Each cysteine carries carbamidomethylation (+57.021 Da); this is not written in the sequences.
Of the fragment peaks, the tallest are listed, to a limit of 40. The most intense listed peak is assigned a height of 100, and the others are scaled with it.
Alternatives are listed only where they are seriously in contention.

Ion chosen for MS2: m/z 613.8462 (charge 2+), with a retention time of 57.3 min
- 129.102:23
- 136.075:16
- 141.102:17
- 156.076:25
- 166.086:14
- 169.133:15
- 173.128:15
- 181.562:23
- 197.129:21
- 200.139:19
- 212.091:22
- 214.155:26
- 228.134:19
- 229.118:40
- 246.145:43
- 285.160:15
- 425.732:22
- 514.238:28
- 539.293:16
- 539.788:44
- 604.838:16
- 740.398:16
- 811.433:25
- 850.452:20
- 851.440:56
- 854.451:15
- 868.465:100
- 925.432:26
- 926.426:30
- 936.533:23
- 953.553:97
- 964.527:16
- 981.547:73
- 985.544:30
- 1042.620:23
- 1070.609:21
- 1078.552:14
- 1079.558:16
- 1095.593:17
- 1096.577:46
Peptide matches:
1) QISRPSAAGINL 99%
Modified residues: none
Cleavages seen: 6 of 11
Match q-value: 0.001
From protein: ATP-dependent RNA helicase A (DHX9, Q08211)
Protein's organism: Homo sapiens
Neutral mass: 1225.678 Da
Peptide ends: one end was not made by the enzyme
Residues the ladder does not order: Q1-I2, S3-A7
Matched peaks: {"246.145": "y(2)", "985.544": "y(10)", "740.398": "b(7)", "811.433": "b(8)", "868.465": "b(9)", "981.547": "b(10)", "1095.593": "b(11)", "228.134": "y(2)-H2O", "229.118": "y(2)-NH3", "850.452": "b(9)-H2O", "851.440": "b(9)-NH3", "425.732": "b(9)-H2O++", "964.527": "b(10)-NH3", "1078.552": "b(11)-NH3", "539.293": "b(11)-H2O++", "539.788": "b(11)-NH3++", "214.155": "a(2)", "953.553": "a(10)", "604.838": "precursor-H2O++", "1079.558": "b(11)-NH3 isotope"}

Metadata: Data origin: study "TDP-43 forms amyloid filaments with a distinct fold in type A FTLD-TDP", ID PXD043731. Source organism: Homo sapiens. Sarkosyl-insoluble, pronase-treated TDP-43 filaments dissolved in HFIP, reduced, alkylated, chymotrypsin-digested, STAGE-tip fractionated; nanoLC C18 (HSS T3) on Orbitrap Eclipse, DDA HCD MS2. enzyme=chymotrypsin. Setup: Orbitrap Eclipse, HCD.